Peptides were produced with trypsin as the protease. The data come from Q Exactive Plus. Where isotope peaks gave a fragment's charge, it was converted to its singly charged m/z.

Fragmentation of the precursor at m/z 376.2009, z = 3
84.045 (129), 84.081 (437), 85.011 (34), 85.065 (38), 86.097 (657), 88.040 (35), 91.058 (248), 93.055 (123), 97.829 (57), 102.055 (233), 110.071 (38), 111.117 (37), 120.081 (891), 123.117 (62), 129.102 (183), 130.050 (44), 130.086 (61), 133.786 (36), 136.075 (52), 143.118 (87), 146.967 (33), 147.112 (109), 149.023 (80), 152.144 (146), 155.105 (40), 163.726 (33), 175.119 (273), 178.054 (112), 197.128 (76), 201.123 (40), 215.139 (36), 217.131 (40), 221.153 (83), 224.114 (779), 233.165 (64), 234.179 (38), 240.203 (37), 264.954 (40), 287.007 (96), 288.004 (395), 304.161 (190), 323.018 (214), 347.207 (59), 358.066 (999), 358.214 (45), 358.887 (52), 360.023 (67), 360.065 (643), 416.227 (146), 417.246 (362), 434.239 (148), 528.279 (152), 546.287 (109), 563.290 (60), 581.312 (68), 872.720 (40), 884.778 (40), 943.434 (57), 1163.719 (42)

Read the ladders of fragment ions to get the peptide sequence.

The precursor at m/z 376.2009, charge 3+, has a neutral mass of 1125.581 Da.

y series, read from the C-terminus, starting from water plus a proton (19.018):
y1 175.119: +156.101 = R
y2 304.161: +129.042 = E
y3 417.246: +113.085 = L/I
y4 546.287: +129.041 = E
Subtract the last y ion from the whole peptide (MH+): 580.30 = a gap that this step does not resolve

b ions: N-terminus first, starting mass one proton (1.007):
b 347.207: +346.200 = a gap that this step does not resolve
b 434.239: +87.032 = S
b 581.312: +147.073 = F

Putting the steps together: (346.200 Da)SFELER. This is not a full sequence. Leu and Ile weigh the same, so both are written L.

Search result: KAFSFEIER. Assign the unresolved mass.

346.200: KAF, 346.200 by calculation
Total: 1125.582 Da calculated, 1125.581 Da from the precursor.

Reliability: near certain, 99%
Peak identities: 84.05 [imm E-H2O], 84.08 [imm K-NH3], 86.10 [imm L/I], 102.06 [imm E], 120.08 [imm F], 175.12 [y1], 304.16 [y2], 347.21 [b3], 416.23 [b4-H2O], 417.25 [y3], 434.24 [b4], 528.28 [y4-H2O], 546.29 [y4], 563.29 [b5-H2O], 581.31 [b5]